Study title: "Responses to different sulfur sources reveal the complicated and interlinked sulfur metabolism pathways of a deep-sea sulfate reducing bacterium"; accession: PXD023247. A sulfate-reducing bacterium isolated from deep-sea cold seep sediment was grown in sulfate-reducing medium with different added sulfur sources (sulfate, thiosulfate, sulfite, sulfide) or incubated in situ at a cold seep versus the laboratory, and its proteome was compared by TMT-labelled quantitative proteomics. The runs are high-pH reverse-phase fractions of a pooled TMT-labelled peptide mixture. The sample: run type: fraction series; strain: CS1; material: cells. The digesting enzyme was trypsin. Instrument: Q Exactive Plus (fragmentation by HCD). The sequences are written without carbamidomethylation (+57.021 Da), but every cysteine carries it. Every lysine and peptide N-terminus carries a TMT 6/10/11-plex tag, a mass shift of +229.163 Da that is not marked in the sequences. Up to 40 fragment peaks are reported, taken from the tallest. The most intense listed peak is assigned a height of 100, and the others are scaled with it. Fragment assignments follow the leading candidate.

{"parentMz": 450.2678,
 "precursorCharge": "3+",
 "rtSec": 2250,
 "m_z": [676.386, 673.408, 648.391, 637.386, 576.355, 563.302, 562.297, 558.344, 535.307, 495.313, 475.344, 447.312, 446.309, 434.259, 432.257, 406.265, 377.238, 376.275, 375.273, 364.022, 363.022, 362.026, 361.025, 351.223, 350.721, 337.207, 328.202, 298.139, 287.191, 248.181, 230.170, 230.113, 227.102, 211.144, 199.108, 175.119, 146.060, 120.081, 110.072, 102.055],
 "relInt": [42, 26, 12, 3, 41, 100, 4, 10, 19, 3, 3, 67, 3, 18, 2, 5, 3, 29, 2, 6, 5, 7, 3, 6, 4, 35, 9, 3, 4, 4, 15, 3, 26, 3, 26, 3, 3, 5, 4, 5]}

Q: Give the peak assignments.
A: y1 +K (376.275) | y2 +A (447.312) | y3 +E (576.355) | y4 +P (673.408) | y4(2+) (337.207) | b1 +G (287.191) | b2 +F (434.259) | b3 +E (563.302) | b4 +L (676.386) | y3-H2O (558.344) | y4-H2O(2+) (328.202) | a2 (406.265) | a3 (535.307) | a4 (648.391) | internal PE-CO (199.108) | internal LP (211.144) | internal PE (227.102) | internal PEA (298.139) | immonium E (102.055) | immonium F (120.081) | intact tag (230.170)

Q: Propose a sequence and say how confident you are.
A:
1. GFELPEAK (prob. 0.99)

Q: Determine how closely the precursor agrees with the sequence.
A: The calculated m/z is 450.2674, so the error is +0.9 ppm.